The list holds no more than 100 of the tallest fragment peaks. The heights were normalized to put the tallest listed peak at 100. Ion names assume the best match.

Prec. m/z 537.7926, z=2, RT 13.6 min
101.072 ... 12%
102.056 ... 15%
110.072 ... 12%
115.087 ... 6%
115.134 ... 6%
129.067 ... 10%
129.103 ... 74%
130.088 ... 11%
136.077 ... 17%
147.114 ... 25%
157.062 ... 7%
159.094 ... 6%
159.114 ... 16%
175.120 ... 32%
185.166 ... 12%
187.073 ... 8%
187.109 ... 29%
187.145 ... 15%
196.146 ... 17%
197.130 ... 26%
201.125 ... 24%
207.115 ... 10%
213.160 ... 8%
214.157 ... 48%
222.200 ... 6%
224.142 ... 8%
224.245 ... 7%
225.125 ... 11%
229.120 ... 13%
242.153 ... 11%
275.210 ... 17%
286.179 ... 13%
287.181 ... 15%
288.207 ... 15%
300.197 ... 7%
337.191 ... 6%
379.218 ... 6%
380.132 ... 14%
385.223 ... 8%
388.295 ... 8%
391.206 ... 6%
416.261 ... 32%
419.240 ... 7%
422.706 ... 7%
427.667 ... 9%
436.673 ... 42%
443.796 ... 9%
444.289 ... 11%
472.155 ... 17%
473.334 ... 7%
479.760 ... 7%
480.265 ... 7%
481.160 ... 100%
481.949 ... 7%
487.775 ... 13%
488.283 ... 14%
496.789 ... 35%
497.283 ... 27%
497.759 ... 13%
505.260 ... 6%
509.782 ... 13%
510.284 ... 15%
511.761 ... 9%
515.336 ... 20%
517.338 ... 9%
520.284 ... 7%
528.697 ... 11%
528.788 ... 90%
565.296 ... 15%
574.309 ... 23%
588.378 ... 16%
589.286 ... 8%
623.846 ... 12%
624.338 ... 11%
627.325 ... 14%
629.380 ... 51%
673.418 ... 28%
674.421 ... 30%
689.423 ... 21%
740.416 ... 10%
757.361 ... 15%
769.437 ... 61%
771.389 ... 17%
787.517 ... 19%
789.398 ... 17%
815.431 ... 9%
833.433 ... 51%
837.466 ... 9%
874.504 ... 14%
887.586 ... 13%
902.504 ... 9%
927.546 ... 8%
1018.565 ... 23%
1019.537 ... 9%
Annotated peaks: y1 175.120, y2 288.207, y3 416.261, y4 515.336, y5 629.380, y7 833.433, b2 242.153, y7-CH4SO 769.437, b2-H2O 224.142, b2-NH3 225.125, a1 101.072, a2 214.157, precursor-H2O^2 528.788
Sequence: QIGM(ox)NVQLR (high)
Modifications: oxidation on M4; Calculated mass: 1073.5652 Da; Error: +5.1 ppm; Matched intensity: 26%; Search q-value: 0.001; Protein: Periplasmic oligopeptide-binding protein (DEACI_1014, A0A8S0WWL1)
Looks chimeric with: VTKEETTIVEGSGQTAEIKK [z=4] - y1 147.114, b2 201.125, y2 275.210, y3 388.295, y4 517.338, y5 588.378, y6 689.423, y8 874.504, y10 1018.565

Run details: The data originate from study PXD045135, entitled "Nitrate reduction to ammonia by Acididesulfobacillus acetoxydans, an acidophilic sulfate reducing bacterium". Organism of origin: Acididesulfobacillus acetoxydans. Sample conditions: strain: DSM 29876; material: cells; medium: anoxic basal medium with glycerol and yeast extract; time: mid-exponential phase; treatment: sulfate as electron acceptor (20 mM sulfate). The sample was digested using trypsin. The instrument was Orbitrap Exploris 480, and the fragmentation method was HCD.